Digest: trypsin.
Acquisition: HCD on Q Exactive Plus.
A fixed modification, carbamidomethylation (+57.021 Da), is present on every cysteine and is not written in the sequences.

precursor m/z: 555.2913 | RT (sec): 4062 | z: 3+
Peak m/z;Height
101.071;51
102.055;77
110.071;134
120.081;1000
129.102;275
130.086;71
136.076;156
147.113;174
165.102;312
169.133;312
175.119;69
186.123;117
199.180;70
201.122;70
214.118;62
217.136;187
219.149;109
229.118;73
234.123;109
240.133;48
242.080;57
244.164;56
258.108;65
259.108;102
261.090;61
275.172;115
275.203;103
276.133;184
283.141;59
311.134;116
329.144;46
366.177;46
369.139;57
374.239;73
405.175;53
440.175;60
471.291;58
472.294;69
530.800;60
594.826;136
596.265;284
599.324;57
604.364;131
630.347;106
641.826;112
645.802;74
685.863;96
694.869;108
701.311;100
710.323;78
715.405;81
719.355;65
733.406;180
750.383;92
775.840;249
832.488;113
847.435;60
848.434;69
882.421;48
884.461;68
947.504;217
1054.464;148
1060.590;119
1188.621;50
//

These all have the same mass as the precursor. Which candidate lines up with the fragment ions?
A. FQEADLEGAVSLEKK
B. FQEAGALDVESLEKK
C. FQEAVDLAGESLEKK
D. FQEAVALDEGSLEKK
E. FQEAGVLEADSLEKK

B
Counting the matched b and y ions gives 8 for A, 13 for B, 9 for C, 8 for D and 8 for E.

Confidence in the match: secure, 99%
Peak annotations: 101.071 = Q immonium, 102.055 = E immonium, 120.081 = F immonium, 129.102 = y1-H2O, 130.086 = y1-NH3, 147.113 = y1, 201.122 = internal SL, 229.118 = internal LD, 258.108 = internal QE, 259.108 = b2-NH3, 275.203 = y2, 276.133 = b2, 311.134 = internal QEA-H2O, 329.144 = internal QEA, 405.175 = b3, 530.800 = y9²⁺, 594.826 = y11²⁺, 604.364 = y5, 630.347 = y12²⁺, 685.863 = y13-H2O²⁺, 694.869 = y13²⁺, 715.405 = y6-H2O, 733.406 = y6, 750.383 = b14-H2O²⁺, 832.488 = y7, 947.504 = y8, 1060.590 = y9
Looks chimeric with: LMEVHGDYSEEVGAK/3 at m/z 555.26, with 275.172 = y3, 374.239 = y4, 719.355 = y7, 882.421 = y8, 1054.464 = y10